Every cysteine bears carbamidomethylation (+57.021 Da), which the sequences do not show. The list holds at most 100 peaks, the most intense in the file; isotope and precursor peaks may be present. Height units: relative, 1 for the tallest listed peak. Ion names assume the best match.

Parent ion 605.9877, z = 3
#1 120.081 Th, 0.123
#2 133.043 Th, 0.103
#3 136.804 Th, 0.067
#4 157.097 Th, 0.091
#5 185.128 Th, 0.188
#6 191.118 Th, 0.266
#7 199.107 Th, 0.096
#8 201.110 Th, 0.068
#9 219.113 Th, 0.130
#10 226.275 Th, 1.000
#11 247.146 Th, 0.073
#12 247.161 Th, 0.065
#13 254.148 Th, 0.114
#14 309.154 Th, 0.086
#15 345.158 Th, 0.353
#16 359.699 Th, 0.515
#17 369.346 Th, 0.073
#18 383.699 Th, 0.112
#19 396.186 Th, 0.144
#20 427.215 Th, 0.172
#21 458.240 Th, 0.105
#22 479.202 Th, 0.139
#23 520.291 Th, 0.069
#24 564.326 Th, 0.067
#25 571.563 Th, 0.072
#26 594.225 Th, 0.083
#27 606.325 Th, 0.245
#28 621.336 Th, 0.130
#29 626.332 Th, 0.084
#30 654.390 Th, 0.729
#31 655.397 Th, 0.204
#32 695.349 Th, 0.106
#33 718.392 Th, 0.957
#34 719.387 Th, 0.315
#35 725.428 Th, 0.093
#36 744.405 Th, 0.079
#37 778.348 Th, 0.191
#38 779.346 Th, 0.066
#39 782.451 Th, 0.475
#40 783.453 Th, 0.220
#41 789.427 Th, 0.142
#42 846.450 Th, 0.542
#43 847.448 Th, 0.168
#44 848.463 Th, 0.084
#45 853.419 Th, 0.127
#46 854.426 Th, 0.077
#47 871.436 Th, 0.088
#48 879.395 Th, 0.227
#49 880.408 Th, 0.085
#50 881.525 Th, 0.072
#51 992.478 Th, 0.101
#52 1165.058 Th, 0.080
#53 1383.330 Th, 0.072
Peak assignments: 520.291 y4, 621.336 y5, 718.392 y6, 359.699 y6²⁺, 789.427 y7, 846.450 y8, 185.128 b2, 345.158 b3, 458.240 b4, 626.332 b6, 871.436 b9, 654.390 y6-CH4SO, 725.428 y7-CH4SO, 782.451 y8-CH4SO, 695.349 b7-H2O, 853.419 b9-H2O, 133.043 imm(C(cam)), 655.397 y6-CH4SO M+1, 783.453 y8-CH4SO M+1, 847.448 y8 M+1, 854.426 b9-H2O M+1
Best hit: LACLPASASVGAPTVM[Oxidation]VR (prob. 0.99)
Modified residues: oxidation on M16
Theoretical neutral mass: 1814.9383 Da
Mass error: +1.6 ppm
Cleavages seen: 10 of 17
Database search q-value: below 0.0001
Protein: 4-alpha-glucanotransferase (CHLRE_02g095126v5, A0A2K3E1T5)
Measured neutral mass: 1814.941 Da

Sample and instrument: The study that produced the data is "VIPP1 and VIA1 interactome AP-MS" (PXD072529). The study's record names Synechocystis sp. PCC 6803 and Chlamydomonas reinhardtii. Sample details: extract: co-immunoprecipitation eluate, in-gel trypsin digest. Peptides were generated by digestion with trypsin. Fragmentation type: HCD.